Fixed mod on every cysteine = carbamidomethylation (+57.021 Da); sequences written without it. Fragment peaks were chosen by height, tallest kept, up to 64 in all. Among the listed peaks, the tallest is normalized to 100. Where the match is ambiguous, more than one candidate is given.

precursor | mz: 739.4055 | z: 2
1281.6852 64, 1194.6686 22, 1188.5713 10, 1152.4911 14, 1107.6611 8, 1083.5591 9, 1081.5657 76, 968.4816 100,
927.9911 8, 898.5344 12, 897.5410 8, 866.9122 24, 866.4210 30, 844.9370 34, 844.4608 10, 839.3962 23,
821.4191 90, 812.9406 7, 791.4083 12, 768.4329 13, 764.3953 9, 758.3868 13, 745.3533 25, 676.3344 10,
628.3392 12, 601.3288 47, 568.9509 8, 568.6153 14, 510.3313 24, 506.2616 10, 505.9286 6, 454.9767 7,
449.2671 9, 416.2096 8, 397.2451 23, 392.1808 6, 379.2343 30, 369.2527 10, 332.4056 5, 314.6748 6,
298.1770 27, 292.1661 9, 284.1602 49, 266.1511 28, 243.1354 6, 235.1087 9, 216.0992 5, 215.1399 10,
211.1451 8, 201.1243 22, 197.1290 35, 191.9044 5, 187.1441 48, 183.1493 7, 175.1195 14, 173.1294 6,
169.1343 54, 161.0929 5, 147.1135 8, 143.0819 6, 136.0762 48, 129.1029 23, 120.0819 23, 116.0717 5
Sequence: PVSILFGYPLSER
Estimated confidence: 99%
Runners-up: nothing close
Elemental formula: C70H108N16O19
Calculated mass: 1476.7977 Da
Precursor error: -0.8 ppm
From protein: Ankyrin repeat domain-containing protein 12 (ANKRD12, Q6UB98)
Residues: 122-134
Organism: Homo sapiens
Measured neutral mass: 1476.796 Da
Ions assigned: 120.0819 imm F | 136.0762 imm Y | 169.1343 a2 | 173.1294 internal-SI-CO | 175.1195 y1 | 183.1493 internal-PL-CO | 197.1290 b2 | 201.1243 internal-SI | 211.1451 internal-PL | 266.1511 b3-H2O | 284.1602 b3 | 298.1770 internal-PLS | 369.2527 a4 | 379.2343 b4-H2O | 397.2451 b4 | 510.3313 b5 | 601.3288 y5 | 764.3953 y6 | 821.4191 y7 | 968.4816 y8 | 1081.5657 y9 | 1194.6686 y10 | 1281.6852 y11

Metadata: Taxonomy: Homo sapiens. Fragmentation technique: HCD.